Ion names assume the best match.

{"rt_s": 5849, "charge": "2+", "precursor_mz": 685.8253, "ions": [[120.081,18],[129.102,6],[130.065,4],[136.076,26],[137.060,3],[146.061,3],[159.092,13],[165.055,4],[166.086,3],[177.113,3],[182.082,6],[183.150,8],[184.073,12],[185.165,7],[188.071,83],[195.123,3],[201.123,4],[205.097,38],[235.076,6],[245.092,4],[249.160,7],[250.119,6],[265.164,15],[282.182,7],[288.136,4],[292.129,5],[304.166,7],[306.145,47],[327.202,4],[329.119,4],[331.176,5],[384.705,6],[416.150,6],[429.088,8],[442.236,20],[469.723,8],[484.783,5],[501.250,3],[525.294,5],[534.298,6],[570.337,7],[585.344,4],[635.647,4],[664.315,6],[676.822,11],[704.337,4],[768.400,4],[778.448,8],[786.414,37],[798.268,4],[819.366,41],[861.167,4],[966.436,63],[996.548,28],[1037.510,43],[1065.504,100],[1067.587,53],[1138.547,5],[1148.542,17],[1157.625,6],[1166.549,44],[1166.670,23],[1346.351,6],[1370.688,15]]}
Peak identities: y1 +W at 205.097, y2 +T at 306.145, b2 +VT at 201.123, b6 at 704.337, b7 +D at 819.366, b8 +F at 966.436, b9 +V at 1065.504, b10 +T at 1166.549, y2-H2O at 288.136, b10-H2O at 1148.542, a9 at 1037.510, precursor-H2O++ at 676.822, F immonium at 120.081, W immonium at 159.092
Top candidate: VTRSMEDFVTW
Estimated probability: 99%
Other candidates: none close
Modified residues: none
Calculated mass: 1369.6336 Da
Precursor mass error: +1.8 ppm
Intensity explained: 46%
Bond coverage: 6 of 10
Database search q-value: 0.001
Observed mass: 1369.636 Da
Order not shown by the fragments: V1-T2, R3-E6

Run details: Organism: Homo sapiens. Sample conditions: material: primary tumor tissue (colon); clinical group: colorectal adenocarcinoma; extract: HLA class I peptides (W6/32 immunoprecipitation). The peptides were not produced by a protease digestion step. Analysis was carried out on Orbitrap Ascend.